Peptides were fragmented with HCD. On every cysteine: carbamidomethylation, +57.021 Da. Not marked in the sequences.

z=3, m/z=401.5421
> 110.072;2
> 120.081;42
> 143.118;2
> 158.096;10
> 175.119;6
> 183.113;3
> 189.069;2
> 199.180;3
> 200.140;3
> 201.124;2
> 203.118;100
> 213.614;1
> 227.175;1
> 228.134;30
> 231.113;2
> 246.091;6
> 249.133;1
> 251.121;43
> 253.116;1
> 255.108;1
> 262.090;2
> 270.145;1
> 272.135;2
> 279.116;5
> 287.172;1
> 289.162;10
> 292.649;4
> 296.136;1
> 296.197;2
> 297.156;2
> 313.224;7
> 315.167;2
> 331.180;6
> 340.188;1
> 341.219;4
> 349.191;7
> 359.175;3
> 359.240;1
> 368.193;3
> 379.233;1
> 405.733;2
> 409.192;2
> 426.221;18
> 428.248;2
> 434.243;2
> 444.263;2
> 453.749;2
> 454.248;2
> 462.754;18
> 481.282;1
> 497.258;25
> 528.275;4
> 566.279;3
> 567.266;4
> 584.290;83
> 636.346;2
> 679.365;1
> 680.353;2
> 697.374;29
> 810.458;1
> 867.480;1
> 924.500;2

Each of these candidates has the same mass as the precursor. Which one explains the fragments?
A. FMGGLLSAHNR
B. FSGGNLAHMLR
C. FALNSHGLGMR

A fits best.

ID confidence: 99%
Assignments: {"110.072": "Imm-H", "120.081": "Imm-F", "175.119": "y1", "183.113": "internal LS-H2O", "189.069": "internal MG", "199.180": "internal LL-CO", "201.124": "internal LS", "213.614": "y3++", "227.175": "internal LL", "228.134": "internal GGL", "246.091": "internal MGG", "249.133": "y4++", "251.121": "a2", "272.135": "y2-NH3", "279.116": "b2", "289.162": "y2", "292.649": "y5++", "296.136": "internal SAH", "340.188": "y6-H2O++", "341.219": "internal GGLL", "349.191": "y6++", "359.175": "internal MGGL", "405.733": "y7++", "409.192": "y3-NH3", "426.221": "y3", "434.243": "y8++", "453.749": "y9-H2O++", "462.754": "y9++", "497.258": "y4", "528.275": "y10++", "566.279": "y5-H2O", "567.266": "y5-NH3", "584.290": "y5", "679.365": "y6-H2O", "680.353": "y6-NH3", "697.374": "y6", "810.458": "y7", "867.480": "y8", "924.500": "y9"}